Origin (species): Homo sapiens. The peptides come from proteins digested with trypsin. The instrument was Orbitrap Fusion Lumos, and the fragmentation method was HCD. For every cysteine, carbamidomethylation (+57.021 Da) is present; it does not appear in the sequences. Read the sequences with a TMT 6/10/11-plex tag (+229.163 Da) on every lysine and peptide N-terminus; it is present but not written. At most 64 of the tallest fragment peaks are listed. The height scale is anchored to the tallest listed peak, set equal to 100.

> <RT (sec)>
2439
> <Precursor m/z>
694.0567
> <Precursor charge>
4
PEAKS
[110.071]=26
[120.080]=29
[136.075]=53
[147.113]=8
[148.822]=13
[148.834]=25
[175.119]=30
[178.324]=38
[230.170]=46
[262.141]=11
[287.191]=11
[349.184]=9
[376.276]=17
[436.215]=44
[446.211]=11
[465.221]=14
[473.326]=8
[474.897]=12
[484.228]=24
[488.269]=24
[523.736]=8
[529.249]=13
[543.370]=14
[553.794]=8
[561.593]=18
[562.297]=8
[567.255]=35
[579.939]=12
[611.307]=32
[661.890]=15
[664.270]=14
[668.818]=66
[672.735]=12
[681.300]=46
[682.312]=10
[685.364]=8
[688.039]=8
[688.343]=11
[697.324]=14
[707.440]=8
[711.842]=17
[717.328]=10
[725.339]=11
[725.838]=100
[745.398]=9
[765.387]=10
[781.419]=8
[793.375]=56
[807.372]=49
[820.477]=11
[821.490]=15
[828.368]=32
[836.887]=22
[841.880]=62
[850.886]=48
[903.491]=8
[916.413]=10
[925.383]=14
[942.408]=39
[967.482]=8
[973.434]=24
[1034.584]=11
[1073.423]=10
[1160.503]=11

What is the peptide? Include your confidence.
  GPPSRGGHMDDGGYSMNFNMSSSR (0.99)

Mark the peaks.
725.84 → b13(2+)
668.82 → b11(2+)
841.88 → b15-18(2+)
136.08 → Imm-Y
807.37 → b14(2+)
850.89 → b15(2+)
230.17 → intact tag
681.30 → y6
436.22 → y4
942.41 → y8
567.26 → y5
611.31 → b10(2+)
828.37 → y7
175.12 → y1
120.08 → Imm-F
110.07 → Imm-H
488.27 → b8(2+)
484.23 → b13(3+)
973.43 → b17(2+)
465.22 → b12(3+)
925.38 → y8-17
664.27 → y6-17
697.32 → b12(2+)
446.21 → b11(3+)
287.19 → b1
717.33 → b13-17(2+)
916.41 → b16(2+)
349.18 → y3
553.79 → b9(2+)

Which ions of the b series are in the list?
b1, b8, b9, b10, b11, b12, b13, b14, b15, b16 and b17.

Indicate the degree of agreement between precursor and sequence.
Theory gives m/z 694.0574; the error is then -1.0 ppm.

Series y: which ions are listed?
y1, y3, y4, y5, y6, y7 and y8.